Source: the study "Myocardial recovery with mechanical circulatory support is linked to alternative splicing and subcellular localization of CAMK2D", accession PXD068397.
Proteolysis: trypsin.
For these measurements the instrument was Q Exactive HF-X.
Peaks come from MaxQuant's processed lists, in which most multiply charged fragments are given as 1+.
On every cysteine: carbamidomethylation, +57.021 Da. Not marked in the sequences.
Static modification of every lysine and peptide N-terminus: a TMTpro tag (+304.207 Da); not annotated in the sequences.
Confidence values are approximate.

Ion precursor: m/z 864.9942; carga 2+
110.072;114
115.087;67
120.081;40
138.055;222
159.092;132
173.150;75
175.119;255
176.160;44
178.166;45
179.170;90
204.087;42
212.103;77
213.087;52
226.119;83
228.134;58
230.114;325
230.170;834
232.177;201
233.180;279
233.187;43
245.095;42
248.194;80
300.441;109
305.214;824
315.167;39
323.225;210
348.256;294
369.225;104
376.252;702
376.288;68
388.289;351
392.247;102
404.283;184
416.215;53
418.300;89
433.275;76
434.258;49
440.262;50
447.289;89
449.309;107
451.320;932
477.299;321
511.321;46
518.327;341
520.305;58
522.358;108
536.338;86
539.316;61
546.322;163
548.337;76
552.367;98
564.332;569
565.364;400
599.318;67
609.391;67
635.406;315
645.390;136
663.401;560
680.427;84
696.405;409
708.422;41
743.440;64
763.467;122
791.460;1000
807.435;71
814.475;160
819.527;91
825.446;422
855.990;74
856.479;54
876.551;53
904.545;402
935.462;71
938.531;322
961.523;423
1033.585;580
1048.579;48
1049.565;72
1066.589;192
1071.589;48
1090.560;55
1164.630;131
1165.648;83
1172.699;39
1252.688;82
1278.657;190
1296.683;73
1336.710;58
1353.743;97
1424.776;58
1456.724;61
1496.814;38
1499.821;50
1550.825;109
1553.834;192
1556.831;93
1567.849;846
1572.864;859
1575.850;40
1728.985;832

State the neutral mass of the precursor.
Multiplying (m/z − 1.00728) by 2 gives a neutral mass of 1727.974 Da.

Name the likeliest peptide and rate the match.
ATSVQIEMNK
Reliability: 0.99
Also possible: none found

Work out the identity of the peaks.
451.320 = y1 | 565.364 = y2 | 696.405 = y3 | 825.446 = y4 | 938.531 = y5 | 1066.589 = y6 | 1165.648 = y7 | 1252.688 = y8 | 1353.743 = y9 | 376.252 = b1 | 477.299 = b2 | 564.332 = b3 | 663.401 = b4 | 791.460 = b5 | 904.545 = b6 | 1033.585 = b7 | 1164.630 = b8 | 548.337 = y2-NH3 | 807.435 = y4-H2O | 1048.579 = y6-H2O | 1049.565 = y6-NH3 | 1336.710 = y9-NH3 | 546.322 = b3-H2O | 645.390 = b4-H2O | 348.256 = a1 | 449.309 = a2 | 536.338 = a3 | 635.406 = a4 | 763.467 = a5 | 876.551 = a6 | 855.990 = parent-H2O^2+ | 856.479 = parent-NH3^2+ | 1728.985 = parent | 228.134 = int(VQ) | 315.167 = int(SVQ) | 416.215 = int(TSVQ) | 305.214 = whole tag

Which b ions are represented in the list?
b1, b2, b3, b4, b5, b6, b7 and b8.

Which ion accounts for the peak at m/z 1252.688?
m/z 1252.688, ion y8, the last 8 residues (SVQIEMNK), charge 1+.